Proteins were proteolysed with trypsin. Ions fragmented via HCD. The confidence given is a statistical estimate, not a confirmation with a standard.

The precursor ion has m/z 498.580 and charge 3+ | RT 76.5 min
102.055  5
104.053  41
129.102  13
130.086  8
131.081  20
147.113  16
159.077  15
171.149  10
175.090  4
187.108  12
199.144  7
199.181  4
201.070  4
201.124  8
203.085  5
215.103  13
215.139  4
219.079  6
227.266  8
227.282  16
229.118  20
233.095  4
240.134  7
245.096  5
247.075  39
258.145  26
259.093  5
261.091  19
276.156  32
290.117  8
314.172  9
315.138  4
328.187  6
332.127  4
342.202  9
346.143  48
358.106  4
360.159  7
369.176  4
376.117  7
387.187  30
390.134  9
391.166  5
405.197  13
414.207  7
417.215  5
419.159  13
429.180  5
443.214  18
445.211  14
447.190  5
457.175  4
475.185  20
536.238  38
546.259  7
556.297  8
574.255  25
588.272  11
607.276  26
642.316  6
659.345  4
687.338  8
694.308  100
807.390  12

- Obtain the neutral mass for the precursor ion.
  1492.718 Da, where the mass equals 3 times (m/z − 1.00728).

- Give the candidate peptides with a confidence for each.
  MDVVELISAMEEK
Assignment confidence: very strong

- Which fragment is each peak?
  * 102.06 = imm. E
* 104.05 = imm. M
* 129.10 = y1-H2O
* 130.09 = y1-NH3
* 131.08 = internal SA-CO
* 147.11 = y1
* 159.08 = internal SA
* 171.15 = internal VV-CO
* 175.09 = internal AM-CO
* 187.11 = internal DV-CO
* 199.14 = internal VV
* 201.12 = internal IS
* 203.09 = internal AM
* 215.10 = internal DV
* 219.08 = a2
* 229.12 = internal VE
* 233.10 = internal ME-CO
* 247.08 = b2
* 258.15 = y2-H2O
* 259.09 = internal EE
* 261.09 = internal ME
* 276.16 = y2
* 290.12 = internal SAM
* 314.17 = internal DVV
* 328.19 = internal VVE
* 332.13 = internal AME
* 342.20 = internal VEL
* 346.14 = b3
* 387.19 = y3-H2O
* 390.13 = internal MEE
* 405.20 = y3
* 417.22 = a4
* 419.16 = internal SAME
* 443.21 = internal DVVE
* 445.21 = b4
* 536.24 = y4
* 546.26 = a5
* 574.26 = b5
* 607.28 = y5
* 659.35 = a6
* 687.34 = b6
* 694.31 = y6
* 807.39 = y7